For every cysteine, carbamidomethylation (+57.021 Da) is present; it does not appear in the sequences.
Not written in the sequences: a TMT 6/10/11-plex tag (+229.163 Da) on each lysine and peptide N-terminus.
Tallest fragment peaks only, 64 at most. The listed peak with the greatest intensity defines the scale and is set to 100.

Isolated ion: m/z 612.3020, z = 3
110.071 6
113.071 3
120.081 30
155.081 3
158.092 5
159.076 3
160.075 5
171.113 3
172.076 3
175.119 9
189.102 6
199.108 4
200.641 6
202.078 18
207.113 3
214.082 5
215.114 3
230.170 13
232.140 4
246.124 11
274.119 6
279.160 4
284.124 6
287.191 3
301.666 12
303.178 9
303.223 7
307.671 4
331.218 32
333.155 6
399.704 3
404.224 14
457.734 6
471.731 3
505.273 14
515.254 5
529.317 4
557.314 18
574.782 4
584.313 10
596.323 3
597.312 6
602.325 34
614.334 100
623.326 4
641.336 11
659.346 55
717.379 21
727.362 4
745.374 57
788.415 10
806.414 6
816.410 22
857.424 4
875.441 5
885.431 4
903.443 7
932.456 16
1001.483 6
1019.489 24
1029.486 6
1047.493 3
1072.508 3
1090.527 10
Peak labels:
y1	175.119
y2	232.140
y3	303.178
y4	404.224
y5	505.273
y6	602.325
y6++	301.666
y7	659.346
y8	806.414
y9	875.441
y10	932.456
y11	1019.489
y12	1090.527
b1	331.218
b3	557.314
b4	614.334
b5	745.374
b6	816.410
b7	903.443
b9	1029.486
y1-NH3	158.092
y2-NH3	215.114
y6-H2O	584.313
y7-H2O	641.336
y9-H2O	857.424
y11-H2O	1001.483
y12-H2O	1072.508
b4-H2O	596.323
b5-H2O	727.362
b7-H2O	885.431
a1	303.223
a3	529.317
a5	717.379
a6	788.415
int GP	155.081
int AS	159.076
int PT-CO	171.113
int PT	199.108
int SGS(-h2o)	214.082
int GS(-h2o)F	274.119
int PEG	284.124
immonium F	120.081
whole tag	230.170
Assignment: TPEGMASGS(-h2o)FGPTTAGR, 85%
Elemental formula: C75[13C]4H124N21[15N]O26S | Calculated mass: 1833.8882 Da | Cleavages seen: 15 of 16 | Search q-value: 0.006

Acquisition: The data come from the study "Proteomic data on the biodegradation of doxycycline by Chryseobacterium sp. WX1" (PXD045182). Sample origin: Chryseobacterium sp. P567. Recorded for this sample: strain: WX1; material: cells; time: 24 h; medium: doxycycline degradation medium. The enzyme used for digestion was trypsin. Instrument: Orbitrap Exploris 480, HCD.